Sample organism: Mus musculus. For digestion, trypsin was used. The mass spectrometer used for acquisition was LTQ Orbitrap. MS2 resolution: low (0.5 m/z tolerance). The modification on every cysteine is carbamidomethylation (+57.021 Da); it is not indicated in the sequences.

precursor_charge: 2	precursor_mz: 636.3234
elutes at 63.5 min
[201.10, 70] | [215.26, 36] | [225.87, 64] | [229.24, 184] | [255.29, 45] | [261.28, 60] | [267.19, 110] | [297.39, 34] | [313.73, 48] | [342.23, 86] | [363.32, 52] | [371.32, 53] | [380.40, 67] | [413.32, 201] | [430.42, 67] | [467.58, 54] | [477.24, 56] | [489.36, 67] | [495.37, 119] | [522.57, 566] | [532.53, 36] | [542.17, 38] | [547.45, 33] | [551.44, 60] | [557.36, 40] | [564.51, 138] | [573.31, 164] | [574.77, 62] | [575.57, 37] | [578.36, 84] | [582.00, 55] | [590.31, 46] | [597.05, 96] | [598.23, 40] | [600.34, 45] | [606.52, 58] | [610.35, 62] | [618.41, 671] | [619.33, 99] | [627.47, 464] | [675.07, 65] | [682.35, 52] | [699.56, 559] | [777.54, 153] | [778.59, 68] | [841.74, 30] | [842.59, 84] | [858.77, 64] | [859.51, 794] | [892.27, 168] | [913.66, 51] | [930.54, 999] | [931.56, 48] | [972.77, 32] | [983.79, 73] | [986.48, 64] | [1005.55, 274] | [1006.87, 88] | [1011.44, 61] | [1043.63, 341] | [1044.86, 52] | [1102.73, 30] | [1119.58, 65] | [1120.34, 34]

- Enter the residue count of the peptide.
  Peptide length = 11 residues.

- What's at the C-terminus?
  Lysine, written K.

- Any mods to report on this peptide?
  Yes, record a heavy SILAC label on K11.

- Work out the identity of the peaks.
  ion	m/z
y2+ +NK(+6)	267.19
y3+ +I	380.40
y4+ +D	495.37
y6+ +GF	699.56
y7+ +C	859.51
y7++	430.42
y8+ +A	930.54
y9+ +I	1043.63
y9++	522.57
b2+ +DI	229.24
b3+ +I	342.23
b4+ +A	413.32
b5+ +C	573.31
b7+ +GF	777.54
b9+ +DI	1005.55
b10+ +N	1119.58
y3-NH3+	363.32
y6-NH3+	682.35
a2+	201.10
parent-H2O++	627.47
b7+ iso1	778.59
y8+ iso1	931.56

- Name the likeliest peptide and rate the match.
  DIIACGFDINK(+6), firm, 99%